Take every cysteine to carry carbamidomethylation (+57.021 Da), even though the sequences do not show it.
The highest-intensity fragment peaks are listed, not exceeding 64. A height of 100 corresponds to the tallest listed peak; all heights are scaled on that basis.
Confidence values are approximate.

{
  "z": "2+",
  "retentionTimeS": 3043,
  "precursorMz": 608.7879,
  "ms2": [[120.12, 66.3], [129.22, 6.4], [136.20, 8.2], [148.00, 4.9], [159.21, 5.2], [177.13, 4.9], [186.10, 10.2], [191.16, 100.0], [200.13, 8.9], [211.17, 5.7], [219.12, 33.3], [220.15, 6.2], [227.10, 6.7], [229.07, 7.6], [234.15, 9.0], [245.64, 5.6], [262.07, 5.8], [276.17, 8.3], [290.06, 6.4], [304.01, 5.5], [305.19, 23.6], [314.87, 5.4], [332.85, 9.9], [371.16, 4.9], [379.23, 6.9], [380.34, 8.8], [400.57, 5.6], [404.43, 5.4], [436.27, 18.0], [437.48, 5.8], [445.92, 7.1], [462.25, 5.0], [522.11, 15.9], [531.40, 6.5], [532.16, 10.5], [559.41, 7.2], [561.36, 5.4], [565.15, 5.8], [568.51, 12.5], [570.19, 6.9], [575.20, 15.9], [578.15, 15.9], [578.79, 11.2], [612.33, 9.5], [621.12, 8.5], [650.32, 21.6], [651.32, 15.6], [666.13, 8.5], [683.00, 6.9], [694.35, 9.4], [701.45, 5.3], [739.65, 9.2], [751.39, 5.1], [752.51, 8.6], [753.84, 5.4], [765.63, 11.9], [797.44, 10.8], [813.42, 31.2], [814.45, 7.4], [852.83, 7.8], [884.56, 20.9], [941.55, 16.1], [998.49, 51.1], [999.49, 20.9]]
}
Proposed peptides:
- AFGGAYDVMASK | 99%
Mods: none | Molecular formula: C54H81N13O17S | Error: +1.5 ppm | Explained intensity: 54% | Backbone bonds with an ion: 8 of 11 | Measured neutral mass: 1215.561 Da
Fragment ions:
191.16,a2
120.12,Imm-F
998.49,y10
219.12,b2
813.42,y7
305.19,y3
650.32,y6
884.56,y8
999.49,y10 isotope
436.27,y4
941.55,y9
234.15,y2
276.17,b3
136.20,Imm-Y
814.45,y7 isotope
129.22,y1-H2O

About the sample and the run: Derived from Methylorubrum extorquens PA1. The sample: strain: PA1; material: bacterial cells. The digesting enzyme was trypsin. Peptides were fragmented with HCD and the spectra were recorded on Orbitrap Fusion. Low-resolution MS/MS; allow 0.5 m/z on fragment masses.